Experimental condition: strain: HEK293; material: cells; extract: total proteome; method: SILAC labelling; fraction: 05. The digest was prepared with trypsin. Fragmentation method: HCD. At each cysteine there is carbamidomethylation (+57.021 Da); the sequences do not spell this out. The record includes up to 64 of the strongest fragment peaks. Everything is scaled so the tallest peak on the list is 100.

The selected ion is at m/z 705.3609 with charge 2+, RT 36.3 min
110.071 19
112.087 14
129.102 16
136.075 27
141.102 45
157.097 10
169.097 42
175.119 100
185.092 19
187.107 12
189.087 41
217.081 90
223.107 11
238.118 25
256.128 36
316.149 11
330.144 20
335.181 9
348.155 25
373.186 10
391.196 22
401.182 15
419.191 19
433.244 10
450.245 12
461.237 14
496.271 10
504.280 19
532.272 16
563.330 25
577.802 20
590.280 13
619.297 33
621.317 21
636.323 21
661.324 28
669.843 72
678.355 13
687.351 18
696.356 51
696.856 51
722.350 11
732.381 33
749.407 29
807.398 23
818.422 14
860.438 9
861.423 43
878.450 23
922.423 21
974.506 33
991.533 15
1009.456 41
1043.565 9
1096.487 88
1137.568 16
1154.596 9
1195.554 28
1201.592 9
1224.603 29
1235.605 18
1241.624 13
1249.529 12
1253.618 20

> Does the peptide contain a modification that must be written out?
No, none to report.

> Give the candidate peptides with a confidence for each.
APSYLEISSMRR, almost certain, 99%

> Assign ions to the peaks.
112.09 is immonium R-17, 136.08 is immonium Y, 141.10 is a2, 157.10 is PS-28 internal, 169.10 is b2, 175.12 is y1, 185.09 is PS internal, 238.12 is b3-18, 256.13 is b3, 330.14 is PSY-18 internal, 348.16 is PSY internal, 391.20 is a4, 401.18 is b4-18, 419.19 is b4, 461.24 is PSYL internal, 496.27 is y8^2, 504.28 is a5, 532.27 is b5, 577.80 is y9^2, 590.28 is PSYLE internal, 619.30 is y5-17, 621.32 is y10^2, 636.32 is y5, 669.84 is y11^2, 696.36 is prec-18^2, 696.86 is prec-17^2, 732.38 is y6-17, 749.41 is y6, 860.44 is y7-18, 878.45 is y7, 974.51 is y8-17, 991.53 is y8, 1137.57 is y9-17, 1154.60 is y9, 1224.60 is y10-17, 1235.61 is b11, 1241.62 is y10

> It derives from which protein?
General transcription factor II-I (GTF2I, P78347), residues 917 to 928.

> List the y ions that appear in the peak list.
y1, y5, y6, y7, y8, y9, y10 and y11.

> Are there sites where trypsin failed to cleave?
Yes; the enzyme missed 1, after R11.